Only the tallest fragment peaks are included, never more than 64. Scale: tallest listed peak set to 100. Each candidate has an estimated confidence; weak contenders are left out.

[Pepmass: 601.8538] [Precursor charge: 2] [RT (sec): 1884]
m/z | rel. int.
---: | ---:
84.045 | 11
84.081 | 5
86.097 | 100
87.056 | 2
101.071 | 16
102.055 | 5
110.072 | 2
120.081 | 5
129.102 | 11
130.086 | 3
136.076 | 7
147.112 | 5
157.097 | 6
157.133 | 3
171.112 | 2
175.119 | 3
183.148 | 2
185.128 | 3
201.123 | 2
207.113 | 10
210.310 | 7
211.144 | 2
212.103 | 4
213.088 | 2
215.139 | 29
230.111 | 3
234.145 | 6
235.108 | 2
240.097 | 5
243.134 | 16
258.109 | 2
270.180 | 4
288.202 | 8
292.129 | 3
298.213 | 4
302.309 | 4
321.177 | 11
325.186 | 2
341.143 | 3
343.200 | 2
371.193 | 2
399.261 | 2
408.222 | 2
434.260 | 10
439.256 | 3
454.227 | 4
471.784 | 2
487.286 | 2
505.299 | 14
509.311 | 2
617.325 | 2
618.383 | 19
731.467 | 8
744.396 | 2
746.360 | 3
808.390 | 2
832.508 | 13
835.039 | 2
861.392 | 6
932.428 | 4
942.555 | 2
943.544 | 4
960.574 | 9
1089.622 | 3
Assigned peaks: 86.097 immonium L/I, 215.139 a2, 618.383 y6, 101.071 immonium Q, 243.134 b2, 505.299 y5, 832.508 y8, 129.102 y1-H2O, 84.045 immonium E-H2O, 321.177 y3, 434.260 y4, 960.574 y9, 731.467 y7, 234.145 y2, 147.112 y1, 84.081 immonium K-NH3, 102.055 immonium E, 240.097 internal EQ-H2O, 454.227 b4-H2O, 943.544 y9-NH3, 298.213 internal ILA, 157.133 internal LA-CO, 1089.622 y10, 185.128 internal LA, 130.086 y1-NH3, 201.123 internal LS, 371.193 b3, 471.784 y9-H2O^2, 399.261 internal TILA, 942.555 y9-H2O, 258.109 internal EQ, 343.200 a3, 487.286 y5-H2O
Peptide call: IEQTILALSSK [very strong]
Modified residues: none | Molecular formula: C53H95N13O18 | Precursor error: +1.0 ppm | Intensity explained: 75%

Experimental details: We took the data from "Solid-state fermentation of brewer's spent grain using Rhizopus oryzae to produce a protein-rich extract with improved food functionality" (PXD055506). The study's record names Hordeum vulgare and Rhizopus arrhizus. Recorded for this sample: treatment: solid-state fermentation with Rhizopus oryzae; material: brewer's spent grain. Proteolysis was carried out with trypsin. Instrument and fragmentation method: Q Exactive HF, HCD.